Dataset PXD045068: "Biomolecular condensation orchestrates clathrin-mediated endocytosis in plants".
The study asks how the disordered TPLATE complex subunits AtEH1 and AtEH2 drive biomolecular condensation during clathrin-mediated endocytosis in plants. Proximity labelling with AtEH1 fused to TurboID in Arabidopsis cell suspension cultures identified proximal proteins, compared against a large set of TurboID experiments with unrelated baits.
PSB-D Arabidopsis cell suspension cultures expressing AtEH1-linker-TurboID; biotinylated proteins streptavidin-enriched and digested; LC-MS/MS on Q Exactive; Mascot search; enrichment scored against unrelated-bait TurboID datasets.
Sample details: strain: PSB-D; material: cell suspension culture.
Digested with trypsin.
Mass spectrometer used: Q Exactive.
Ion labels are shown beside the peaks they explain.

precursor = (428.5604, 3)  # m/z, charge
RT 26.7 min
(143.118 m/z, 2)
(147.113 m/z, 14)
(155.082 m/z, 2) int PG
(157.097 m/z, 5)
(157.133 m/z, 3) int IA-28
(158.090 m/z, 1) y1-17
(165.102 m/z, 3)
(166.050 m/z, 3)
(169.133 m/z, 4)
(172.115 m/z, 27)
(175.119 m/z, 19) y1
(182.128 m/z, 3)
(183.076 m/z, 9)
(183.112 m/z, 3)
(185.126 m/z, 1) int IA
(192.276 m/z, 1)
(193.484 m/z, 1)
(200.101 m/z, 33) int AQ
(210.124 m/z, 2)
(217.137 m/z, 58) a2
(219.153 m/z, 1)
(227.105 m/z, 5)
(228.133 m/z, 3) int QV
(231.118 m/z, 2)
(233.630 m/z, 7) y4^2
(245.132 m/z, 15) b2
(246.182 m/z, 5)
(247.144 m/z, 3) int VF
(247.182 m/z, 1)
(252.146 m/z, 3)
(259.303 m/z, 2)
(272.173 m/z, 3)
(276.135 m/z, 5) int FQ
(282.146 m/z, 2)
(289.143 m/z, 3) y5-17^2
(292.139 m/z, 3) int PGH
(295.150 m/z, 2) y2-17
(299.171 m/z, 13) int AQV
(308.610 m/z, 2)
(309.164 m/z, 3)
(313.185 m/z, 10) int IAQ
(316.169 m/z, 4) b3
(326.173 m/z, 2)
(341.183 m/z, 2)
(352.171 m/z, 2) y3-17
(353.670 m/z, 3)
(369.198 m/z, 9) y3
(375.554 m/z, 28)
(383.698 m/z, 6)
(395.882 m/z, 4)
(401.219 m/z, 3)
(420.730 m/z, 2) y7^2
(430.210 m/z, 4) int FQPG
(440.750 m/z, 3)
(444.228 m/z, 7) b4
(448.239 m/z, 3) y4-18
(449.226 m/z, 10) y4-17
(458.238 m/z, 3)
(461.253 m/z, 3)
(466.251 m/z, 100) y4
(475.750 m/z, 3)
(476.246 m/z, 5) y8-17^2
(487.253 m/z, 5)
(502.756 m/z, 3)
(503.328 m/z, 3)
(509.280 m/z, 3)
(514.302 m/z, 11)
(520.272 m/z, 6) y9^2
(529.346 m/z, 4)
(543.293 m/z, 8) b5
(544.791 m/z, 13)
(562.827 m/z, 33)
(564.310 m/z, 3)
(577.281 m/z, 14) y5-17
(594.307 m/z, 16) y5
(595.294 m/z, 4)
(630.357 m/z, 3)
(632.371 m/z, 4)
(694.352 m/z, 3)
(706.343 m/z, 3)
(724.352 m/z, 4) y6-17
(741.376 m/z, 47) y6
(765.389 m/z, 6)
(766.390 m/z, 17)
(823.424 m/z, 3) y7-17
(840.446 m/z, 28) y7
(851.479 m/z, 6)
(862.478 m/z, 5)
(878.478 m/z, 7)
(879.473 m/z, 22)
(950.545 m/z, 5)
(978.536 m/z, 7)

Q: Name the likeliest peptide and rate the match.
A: MIAQVFQPGHR
Confidence: 0.99

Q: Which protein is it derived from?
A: PP2A regulatory subunit TAP46 (AXX17_At5g51900, A0A178UDQ6), residues 311 to 321; the same sequence is also encoded elsewhere (other genes: 1).

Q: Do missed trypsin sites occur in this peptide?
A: Zero.

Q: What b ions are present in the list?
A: b2, b3, b4 and b5.